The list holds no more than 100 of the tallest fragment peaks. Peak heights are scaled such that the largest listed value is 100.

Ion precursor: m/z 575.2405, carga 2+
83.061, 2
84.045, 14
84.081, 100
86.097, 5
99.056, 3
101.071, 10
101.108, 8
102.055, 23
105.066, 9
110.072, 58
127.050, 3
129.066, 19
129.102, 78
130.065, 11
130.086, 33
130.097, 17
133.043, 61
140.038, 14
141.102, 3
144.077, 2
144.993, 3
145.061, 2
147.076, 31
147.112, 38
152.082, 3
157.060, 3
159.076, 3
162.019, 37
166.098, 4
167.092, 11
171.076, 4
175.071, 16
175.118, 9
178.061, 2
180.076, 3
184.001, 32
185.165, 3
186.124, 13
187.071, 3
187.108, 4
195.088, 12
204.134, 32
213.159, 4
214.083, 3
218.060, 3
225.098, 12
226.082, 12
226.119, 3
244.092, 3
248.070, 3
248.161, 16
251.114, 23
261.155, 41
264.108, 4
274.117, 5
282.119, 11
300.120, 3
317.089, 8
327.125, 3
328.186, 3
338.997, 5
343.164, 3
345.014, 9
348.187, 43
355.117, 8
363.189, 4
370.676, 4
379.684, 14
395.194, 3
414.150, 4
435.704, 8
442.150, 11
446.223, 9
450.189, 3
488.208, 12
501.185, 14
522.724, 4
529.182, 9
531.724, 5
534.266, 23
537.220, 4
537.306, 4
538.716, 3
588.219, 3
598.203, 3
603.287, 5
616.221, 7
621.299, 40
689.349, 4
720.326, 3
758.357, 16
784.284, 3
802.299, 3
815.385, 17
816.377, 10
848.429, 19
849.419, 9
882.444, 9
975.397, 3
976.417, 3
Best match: SSC(+57.02)GHSWSGGK, firm
Modified residues: carbamidomethylation on C3
Chemical formula: C46H68N16O17S
Error: -0.4 ppm
Bond coverage: 10 of 10
Protein match: Filaggrin-2 (FLG2, Q5D862)
Residues: 184-194
Organism: Homo sapiens
Precursor neutral mass: 1148.466 Da
Residues the ladder does not order: none
Peak annotations: 147.112 = y1 +K, 204.134 = y2 +G, 261.155 = y3 +G, 348.187 = y4 +S, 534.266 = y5 +W, 621.299 = y6 +S, 758.357 = y7 +H, 379.684 = y7++, 815.385 = y8 +G, 488.208 = y9++ +C(+57.02), 531.724 = y10++ +S, 175.071 = b2 +SS, 529.182 = b5 +C(+57.02)GH, 802.299 = b7 +SW, 129.102 = y1-H2O, 130.086 = y1-NH3, 186.124 = y2-H2O, 187.108 = y2-NH3, 603.287 = y6-H2O, 370.676 = y7-H2O++, 522.724 = y10-H2O++, 157.060 = b2-H2O, 317.089 = b3-H2O, 598.203 = b6-H2O, 784.284 = b7-H2O, 147.076 = a2, 501.185 = a5, 264.108 = internal GHS-H2O, 282.119 = internal GHS, 355.117 = internal C(+57.02)GH, 442.150 = internal SC(+57.02)GH, 84.081 = Imm-K-NH3, 101.108 = Imm-K, 110.072 = Imm-H, 133.043 = Imm-C(cam)

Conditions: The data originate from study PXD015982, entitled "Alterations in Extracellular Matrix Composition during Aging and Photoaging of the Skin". Species sampled: Homo sapiens. Recorded for this sample: material: skin, inner arm (sun-protected). Enzyme used for proteolysis: trypsin. MS/MS acquired on LTQ Orbitrap Velos.